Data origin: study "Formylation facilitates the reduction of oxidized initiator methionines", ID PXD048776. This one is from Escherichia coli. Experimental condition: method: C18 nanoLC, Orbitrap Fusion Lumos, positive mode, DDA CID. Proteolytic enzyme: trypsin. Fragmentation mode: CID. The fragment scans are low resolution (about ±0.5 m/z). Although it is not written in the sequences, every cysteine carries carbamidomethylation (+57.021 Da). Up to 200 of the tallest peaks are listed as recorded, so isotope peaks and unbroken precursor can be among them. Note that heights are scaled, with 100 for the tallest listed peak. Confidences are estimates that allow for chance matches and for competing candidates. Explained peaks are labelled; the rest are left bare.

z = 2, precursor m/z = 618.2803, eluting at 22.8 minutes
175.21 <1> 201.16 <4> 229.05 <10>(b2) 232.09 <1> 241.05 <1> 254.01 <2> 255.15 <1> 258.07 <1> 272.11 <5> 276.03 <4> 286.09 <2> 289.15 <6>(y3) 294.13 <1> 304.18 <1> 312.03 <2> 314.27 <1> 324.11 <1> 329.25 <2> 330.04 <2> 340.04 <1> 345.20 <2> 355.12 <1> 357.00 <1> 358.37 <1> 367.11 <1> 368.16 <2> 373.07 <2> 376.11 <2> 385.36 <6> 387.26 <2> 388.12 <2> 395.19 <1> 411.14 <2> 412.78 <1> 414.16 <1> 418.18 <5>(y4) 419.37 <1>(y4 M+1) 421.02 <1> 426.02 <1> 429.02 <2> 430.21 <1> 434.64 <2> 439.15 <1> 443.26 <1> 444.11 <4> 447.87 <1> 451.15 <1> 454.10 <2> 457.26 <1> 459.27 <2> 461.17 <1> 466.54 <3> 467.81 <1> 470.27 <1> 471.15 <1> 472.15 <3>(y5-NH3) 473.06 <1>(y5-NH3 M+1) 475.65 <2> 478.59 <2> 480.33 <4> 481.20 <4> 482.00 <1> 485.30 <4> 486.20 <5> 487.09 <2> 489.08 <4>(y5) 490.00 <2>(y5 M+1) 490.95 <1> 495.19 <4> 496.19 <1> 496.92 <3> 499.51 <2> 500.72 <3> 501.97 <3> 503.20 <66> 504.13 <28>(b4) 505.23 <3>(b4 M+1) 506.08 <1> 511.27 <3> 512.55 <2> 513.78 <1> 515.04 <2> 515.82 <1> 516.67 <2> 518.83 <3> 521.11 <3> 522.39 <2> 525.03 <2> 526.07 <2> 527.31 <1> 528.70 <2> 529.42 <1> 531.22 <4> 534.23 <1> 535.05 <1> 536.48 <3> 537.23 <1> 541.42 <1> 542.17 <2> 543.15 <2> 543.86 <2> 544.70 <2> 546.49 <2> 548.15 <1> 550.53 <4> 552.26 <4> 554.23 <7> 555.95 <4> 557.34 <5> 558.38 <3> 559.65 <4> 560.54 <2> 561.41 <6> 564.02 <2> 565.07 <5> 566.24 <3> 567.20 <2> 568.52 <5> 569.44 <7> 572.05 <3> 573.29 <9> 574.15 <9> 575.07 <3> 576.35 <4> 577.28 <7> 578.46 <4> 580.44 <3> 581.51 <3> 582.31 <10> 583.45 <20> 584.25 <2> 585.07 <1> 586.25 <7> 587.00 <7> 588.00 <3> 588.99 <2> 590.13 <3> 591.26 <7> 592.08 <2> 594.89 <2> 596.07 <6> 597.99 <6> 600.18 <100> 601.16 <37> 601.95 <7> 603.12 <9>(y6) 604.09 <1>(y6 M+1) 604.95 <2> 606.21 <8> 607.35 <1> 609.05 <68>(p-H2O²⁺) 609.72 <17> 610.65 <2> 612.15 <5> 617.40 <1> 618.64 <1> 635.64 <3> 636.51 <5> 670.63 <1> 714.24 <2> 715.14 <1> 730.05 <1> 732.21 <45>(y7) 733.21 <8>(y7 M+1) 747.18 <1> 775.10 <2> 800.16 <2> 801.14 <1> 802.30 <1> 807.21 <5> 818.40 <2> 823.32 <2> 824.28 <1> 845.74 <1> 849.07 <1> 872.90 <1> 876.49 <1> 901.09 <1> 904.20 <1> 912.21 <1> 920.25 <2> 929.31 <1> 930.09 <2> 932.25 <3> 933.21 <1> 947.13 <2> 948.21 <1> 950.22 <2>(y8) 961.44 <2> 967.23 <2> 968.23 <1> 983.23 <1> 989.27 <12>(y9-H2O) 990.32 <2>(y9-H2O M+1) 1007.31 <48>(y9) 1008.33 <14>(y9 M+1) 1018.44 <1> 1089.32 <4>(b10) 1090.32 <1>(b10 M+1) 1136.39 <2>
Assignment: VEGW(+31.99)ENAEAAK, strong
Chemical formula: C52H78N14O21
Theoretical neutral mass: 1234.5466 Da